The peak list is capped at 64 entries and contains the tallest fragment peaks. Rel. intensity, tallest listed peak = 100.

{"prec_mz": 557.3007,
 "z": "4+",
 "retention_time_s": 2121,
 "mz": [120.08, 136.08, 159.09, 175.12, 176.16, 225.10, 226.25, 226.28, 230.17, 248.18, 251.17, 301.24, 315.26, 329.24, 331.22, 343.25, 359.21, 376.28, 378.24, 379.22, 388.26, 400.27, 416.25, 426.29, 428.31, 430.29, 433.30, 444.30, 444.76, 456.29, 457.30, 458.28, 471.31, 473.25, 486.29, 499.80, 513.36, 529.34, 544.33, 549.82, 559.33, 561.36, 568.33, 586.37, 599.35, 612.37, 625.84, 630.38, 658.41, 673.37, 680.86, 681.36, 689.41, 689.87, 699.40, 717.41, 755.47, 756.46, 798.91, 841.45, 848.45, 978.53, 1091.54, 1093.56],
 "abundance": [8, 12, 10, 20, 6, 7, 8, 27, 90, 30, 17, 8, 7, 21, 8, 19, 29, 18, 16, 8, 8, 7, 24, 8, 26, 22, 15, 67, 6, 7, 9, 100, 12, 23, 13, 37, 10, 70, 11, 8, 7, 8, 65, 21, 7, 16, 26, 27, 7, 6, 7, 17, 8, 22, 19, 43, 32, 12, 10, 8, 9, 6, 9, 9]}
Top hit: [TMT6plex]-WLTSMQDHSRPPQGK[TMT6plex], probability 99%
Modifications: a TMT 6/10/11-plex tag on the N-terminus and a TMT 6/10/11-plex tag on K15
Molecular formula: C92[13C]8H158N26[15N]2O27S
Theoretical neutral mass: 2225.1781 Da
Precursor mass error: -2.0 ppm
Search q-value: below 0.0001
Taxon: Homo sapiens
Observed mass: 2225.174 Da
Marked peaks: {"230.17": "cleaved tag", "529.34": "b2+", "568.33": "y8++", "717.41": "b4+", "499.80": "y7++", "755.47": "y5+", "630.38": "b3+", "625.84": "y9++", "416.25": "b1+", "689.87": "y10++", "699.40": "b4-H2O+", "376.28": "y1+", "681.36": "y10-NH3++", "612.37": "b3-H2O+", "378.24": "y5++", "433.30": "y2+", "544.33": "y3-NH3+", "159.09": "imm. W", "798.91": "y12++", "848.45": "b5+", "1091.54": "b7+", "379.22": "y8+++", "388.26": "a1+", "561.36": "y3+", "680.86": "y10-H2O++", "559.33": "y8-H2O++", "658.41": "y4+", "456.29": "y6++", "225.10": "internal-HS"}

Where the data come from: Taxon: Homo sapiens. Recorded for this sample: strain: SaOS-2; material: osteosarcoma cells; tmt mix: MST4 overexpression and empty vector control, three replicates each. Protease used: trypsin. Spectra from Orbitrap Fusion, fragmentation method HCD.